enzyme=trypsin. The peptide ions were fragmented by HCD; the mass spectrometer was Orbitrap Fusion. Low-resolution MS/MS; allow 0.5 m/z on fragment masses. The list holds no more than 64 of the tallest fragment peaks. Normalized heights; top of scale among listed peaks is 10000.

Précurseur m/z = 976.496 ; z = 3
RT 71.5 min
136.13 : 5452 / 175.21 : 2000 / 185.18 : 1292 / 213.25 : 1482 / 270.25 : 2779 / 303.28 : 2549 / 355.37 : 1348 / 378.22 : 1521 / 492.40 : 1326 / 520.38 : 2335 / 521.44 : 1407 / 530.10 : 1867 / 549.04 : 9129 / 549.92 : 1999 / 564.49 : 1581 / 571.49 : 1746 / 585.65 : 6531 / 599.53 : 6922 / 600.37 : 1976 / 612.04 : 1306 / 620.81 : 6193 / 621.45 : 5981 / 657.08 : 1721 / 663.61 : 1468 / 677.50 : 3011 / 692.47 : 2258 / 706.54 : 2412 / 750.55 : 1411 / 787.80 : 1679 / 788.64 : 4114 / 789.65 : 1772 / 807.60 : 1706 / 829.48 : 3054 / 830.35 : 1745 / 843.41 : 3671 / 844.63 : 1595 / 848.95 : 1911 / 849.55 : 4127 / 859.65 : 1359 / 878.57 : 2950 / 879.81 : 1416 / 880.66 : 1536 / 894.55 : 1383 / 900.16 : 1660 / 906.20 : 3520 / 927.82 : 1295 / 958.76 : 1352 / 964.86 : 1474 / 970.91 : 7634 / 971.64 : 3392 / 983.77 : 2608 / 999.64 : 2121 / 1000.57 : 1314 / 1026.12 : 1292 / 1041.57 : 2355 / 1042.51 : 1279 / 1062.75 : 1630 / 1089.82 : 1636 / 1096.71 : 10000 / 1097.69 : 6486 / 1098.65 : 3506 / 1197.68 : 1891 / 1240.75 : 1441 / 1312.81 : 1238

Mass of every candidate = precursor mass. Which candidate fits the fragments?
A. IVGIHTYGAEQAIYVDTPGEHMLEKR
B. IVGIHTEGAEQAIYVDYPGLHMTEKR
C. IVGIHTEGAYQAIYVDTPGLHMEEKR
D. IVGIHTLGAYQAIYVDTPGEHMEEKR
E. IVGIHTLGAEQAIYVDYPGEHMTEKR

The answer is C. The matched b and y ions number 24 for A, 14 for B, 29 for C, 12 for D and 11 for E.

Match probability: 99%
Assigned peaks:
mz,ion
175.21,y1
303.28,y2
692.47,y5
829.48,y6
999.64,y8
1096.71,y9
549.04,y9++
1197.68,y10
599.53,y10++
1312.81,y11
657.08,y11++
706.54,y12++
1089.82,y19++
849.55,y22+++
906.20,y24+++
213.25,b2
270.25,b3
520.38,b5
621.45,b6
807.60,b8
878.57,b9
1041.57,b10
585.65,b11++
1240.75,b12
620.81,b12++
677.50,b13++
185.18,a2
355.37,a4
492.40,a5
970.91,precursor-H2O+++
136.13,Y immonium
830.35,y6 M+1
1000.57,y8 M+1
1042.51,b10 M+1
1097.69,y9 M+1